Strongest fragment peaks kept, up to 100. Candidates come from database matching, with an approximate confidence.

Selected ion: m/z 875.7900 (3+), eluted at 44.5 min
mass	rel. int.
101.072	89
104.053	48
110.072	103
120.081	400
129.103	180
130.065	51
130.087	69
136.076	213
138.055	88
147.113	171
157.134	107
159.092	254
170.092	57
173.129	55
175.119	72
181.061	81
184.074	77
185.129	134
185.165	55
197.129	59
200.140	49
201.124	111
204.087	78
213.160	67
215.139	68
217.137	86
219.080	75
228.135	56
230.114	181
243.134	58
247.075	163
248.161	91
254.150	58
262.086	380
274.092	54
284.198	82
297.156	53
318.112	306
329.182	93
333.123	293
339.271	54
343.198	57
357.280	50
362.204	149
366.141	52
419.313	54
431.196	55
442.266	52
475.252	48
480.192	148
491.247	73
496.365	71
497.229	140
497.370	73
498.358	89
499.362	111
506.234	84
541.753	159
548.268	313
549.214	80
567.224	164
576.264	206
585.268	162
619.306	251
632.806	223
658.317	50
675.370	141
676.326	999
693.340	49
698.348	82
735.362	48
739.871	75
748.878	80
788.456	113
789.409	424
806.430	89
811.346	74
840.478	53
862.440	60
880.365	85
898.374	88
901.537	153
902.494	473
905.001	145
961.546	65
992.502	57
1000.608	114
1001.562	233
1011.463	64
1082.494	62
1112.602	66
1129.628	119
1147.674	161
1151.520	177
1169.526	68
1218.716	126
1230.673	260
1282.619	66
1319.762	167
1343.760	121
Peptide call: NM[Oxidation]AFSPFSIASLLTQVLLGAGENTK
Confidence in the match: firm
Next best: -
PTMs: oxidation on M2
Molecular formula: C117H189N29O37S
Monoisotopic mass: 2624.3520 Da
Precursor error: -1.5 ppm
Protein match: Plasma protease C1 inhibitor (SERPING1, P05155)
Residues: 166-190
Species: Homo sapiens
Measured neutral mass: 2624.348 Da
Peak labels: 101.072 immonium Q; 104.053 immonium M; 120.081 immonium F; 129.103 y1-H2O; 130.087 y1-NH3; 147.113 y1; 157.134 int IA-CO; 173.129 int SI-CO; 185.129 int IA; 185.165 int VL-CO; 197.129 int LT-H2O; 200.140 int QV-CO; 201.124 int SI; 213.160 int VL; 215.139 int LT; 219.080 int M[Oxidation]A; 228.135 int QV; 230.114 int TQ; 248.161 y2; 262.086 b2; 284.198 int LLG; 329.182 int TQV; 333.123 b3; 343.198 int LTQ; 362.204 y3; 442.266 int LTQV; 480.192 b4; 491.247 y4; 548.268 y5; 549.214 b5-H2O; 567.224 b5; 619.306 y6; 658.317 y7-H2O; 676.326 y7; 789.409 y8; 811.346 b7; 880.365 b8-H2O; 898.374 b8; 902.494 y9; 1001.562 y10; 1011.463 b9; 1082.494 b10; 1112.602 y11-NH3; 1129.628 y11; 1151.520 b11-H2O; 1169.526 b11; 1230.673 y12; 1282.619 b12; 1343.760 y13

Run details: Sample origin: Homo sapiens. The sample: material: blood plasma. Acquired with HCD fragmentation.